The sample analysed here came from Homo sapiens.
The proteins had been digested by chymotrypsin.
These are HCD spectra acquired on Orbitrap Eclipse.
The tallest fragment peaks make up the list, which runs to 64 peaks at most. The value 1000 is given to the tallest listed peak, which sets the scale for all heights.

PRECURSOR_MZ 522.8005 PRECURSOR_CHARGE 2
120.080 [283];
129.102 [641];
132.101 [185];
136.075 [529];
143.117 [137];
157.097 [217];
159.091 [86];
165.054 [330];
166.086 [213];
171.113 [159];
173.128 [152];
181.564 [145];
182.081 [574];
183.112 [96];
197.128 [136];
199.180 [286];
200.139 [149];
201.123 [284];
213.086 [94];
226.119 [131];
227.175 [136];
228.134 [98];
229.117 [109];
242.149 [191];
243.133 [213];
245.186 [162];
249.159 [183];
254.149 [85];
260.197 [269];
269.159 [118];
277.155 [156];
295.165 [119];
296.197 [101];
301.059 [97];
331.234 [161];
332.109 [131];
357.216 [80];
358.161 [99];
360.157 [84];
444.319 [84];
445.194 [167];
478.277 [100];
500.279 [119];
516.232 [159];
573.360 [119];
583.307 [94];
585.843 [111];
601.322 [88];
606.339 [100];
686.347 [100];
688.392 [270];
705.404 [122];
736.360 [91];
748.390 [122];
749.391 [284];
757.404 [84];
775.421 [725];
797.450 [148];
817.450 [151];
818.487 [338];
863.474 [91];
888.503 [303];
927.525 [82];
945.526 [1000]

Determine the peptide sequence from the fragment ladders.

Since the precursor at m/z 522.8005 has charge 2+, its neutral mass is 1043.586 Da.

y-ion series, C-terminus onward, starting at 19.018 (water plus a proton):
y1 132.101: +113.083 = L/I
y2 260.197: +128.096 = K
y3 331.234: +71.037 = A
y4 444.319: +113.085 = L/I
y5 573.360: +129.041 = E
y6 688.392: +115.032 = D
y7 775.421: +87.029 = S
y8 888.503: +113.082 = L/I
y9 945.526: +57.023 = G
What remains between the final y ion and the whole peptide (MH+)? 99.07 = V

From the N-terminus, the b series, with one proton (1.007) as its origin:
b? 157.097: +156.090 = maybe R, or G + V; order not shown
b? 357.216: +200.119 = maybe L/I + S, or T + V; order not shown

The matching sequence is VGLSDELAKL, which has a calculated mass of 1043.586 Da. The mass differences alone cannot distinguish L from I.

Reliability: 99%
Assigned peaks:
a2: 129.102
y1: 132.101
b2: 157.097
y2: 260.197
y3: 331.234
internal SDE: 332.109
b4: 357.216
internal DEL: 358.161
y4: 444.319
internal LSDE: 445.194
y5: 573.360
y6: 688.392
y7-18: 757.404
y7: 775.421
y8: 888.503
y9-18: 927.525
y9: 945.526